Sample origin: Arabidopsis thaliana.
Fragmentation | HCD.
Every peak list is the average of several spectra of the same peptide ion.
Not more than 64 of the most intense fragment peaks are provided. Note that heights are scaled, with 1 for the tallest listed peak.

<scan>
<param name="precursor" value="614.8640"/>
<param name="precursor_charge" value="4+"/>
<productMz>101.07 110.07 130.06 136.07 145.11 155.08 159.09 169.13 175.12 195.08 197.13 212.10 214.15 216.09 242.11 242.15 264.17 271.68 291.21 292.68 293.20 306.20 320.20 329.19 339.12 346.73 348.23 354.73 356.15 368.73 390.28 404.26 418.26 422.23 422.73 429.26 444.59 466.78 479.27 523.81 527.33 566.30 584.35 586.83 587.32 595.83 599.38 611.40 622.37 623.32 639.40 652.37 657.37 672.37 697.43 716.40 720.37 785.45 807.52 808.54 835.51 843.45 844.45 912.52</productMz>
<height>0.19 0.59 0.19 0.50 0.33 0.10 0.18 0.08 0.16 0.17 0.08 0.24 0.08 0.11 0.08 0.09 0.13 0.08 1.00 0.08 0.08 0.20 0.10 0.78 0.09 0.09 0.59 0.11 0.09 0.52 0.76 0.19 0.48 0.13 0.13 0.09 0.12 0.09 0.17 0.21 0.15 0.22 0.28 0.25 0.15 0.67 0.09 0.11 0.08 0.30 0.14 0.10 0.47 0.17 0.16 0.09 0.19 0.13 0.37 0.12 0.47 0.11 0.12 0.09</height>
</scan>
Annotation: 291.21 (y1), 390.28 (y2), 527.33 (y3), 264.17 (y3^2+), 584.35 (y4), 292.68 (y4^2+), 697.43 (y5), 912.52 (y7), 429.26 (b3), 639.40 (b5), 320.20 (b5^2+), 368.73 (b6^2+), 835.51 (b7), 418.26 (b7^2+), 466.78 (b8^2+), 523.81 (b9^2+), 595.83 (b11^2+), 652.37 (b12^2+), 716.40 (b13^2+), 622.37 (b5-NH3), 586.83 (b11-H2O^2+), 587.32 (b11-NH3^2+), 611.40 (a5), 807.52 (a7), 169.13 (internal-PV-CO), 195.08 (internal-GH), 197.13 (internal-PV), 212.10 (internal-PN), 214.15 (internal-IQ-CO), 216.09 (internal-SQ), 242.15 (internal-IQ), 356.15 (internal-PNSG), 101.07 (immonium Q), 110.07 (immonium H), 145.11 (intact tag), 808.54 (a7 isotope)
Best match: [iTRAQ4plex]-AGRPIPVPNSGIQISQLGHVK[iTRAQ4plex] (firm)
Modified residues: an iTRAQ 4-plex tag on the N-terminus and an iTRAQ 4-plex tag on K21
Elemental formula: C104[13C]6H186N32[15N]2O29
Share of listed intensity explained: 60%
From protein: Chloroplast stem-loop binding protein of 41 kDa b, chloroplastic (CSP41B, Q9SA52)
Residues: 231-251
Organism: Arabidopsis thaliana
Order taken from the database: A1-R3, P4-I5, S10-G11, S15-Q16